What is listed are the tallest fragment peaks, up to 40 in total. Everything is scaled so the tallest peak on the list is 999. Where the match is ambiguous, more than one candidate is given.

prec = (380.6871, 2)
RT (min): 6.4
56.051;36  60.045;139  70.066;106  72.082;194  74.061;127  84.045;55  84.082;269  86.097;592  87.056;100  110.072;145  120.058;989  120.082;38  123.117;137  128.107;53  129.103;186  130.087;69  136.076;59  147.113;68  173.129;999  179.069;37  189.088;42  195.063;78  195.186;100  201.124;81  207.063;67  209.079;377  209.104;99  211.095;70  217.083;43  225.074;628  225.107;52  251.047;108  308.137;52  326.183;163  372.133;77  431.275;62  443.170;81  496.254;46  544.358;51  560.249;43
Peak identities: no ion series assigned
Proposed peptides: not identified

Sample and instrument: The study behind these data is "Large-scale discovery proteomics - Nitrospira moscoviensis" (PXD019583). Species of origin: Nitrospira moscoviensis. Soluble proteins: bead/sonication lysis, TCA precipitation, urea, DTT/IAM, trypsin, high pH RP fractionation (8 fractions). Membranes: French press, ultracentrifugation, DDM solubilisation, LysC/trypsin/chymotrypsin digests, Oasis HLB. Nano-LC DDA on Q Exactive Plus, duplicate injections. Sample conditions: strain: M-1; genome: NZ_CP011801.1; material: cells; medium: NOB mineral salts medium with nitrite; setting: membrane bioreactor, steady state; extract: membrane protein fraction (DDM solubilised). Proteins were digested with trypsin.